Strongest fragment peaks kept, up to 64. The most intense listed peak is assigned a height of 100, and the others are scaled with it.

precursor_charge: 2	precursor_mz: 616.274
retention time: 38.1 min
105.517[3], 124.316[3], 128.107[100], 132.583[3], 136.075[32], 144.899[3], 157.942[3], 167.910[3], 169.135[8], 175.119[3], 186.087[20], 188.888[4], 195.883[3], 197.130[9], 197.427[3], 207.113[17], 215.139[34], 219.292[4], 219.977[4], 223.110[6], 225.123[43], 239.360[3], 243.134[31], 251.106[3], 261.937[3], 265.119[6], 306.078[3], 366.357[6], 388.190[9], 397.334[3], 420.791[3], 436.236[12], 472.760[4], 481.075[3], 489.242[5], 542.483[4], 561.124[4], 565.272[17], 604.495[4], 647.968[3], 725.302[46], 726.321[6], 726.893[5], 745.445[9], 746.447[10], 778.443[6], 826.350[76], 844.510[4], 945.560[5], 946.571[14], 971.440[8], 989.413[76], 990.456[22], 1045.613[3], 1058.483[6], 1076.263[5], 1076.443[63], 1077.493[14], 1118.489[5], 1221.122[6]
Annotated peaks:
175.12	y1
565.27	y5
725.30	y6
826.35	y7
989.41	y8
1076.44	y9
243.13	b2
225.12	b2-H2O
388.19	b3-H2O
128.11	a1
215.14	a2
265.12	internal YT
136.08	imm. Y
ID: [+42.0106]-LSYTC[+57.0215]EGGFR (99%)
Molecular formula: C53H78N14O18S
Monoisotopic mass: 1230.5339 Da
Backbone bonds with an ion: 6 of 9
Protein match: Complement factor H (CFH, P08603)
Residues: 897-906
Protein's organism: Homo sapiens
Observed mass: 1230.533 Da

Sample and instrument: The sample was prepared from Homo sapiens. Peptides were produced with trypsin as the protease. Frag. method: HCD.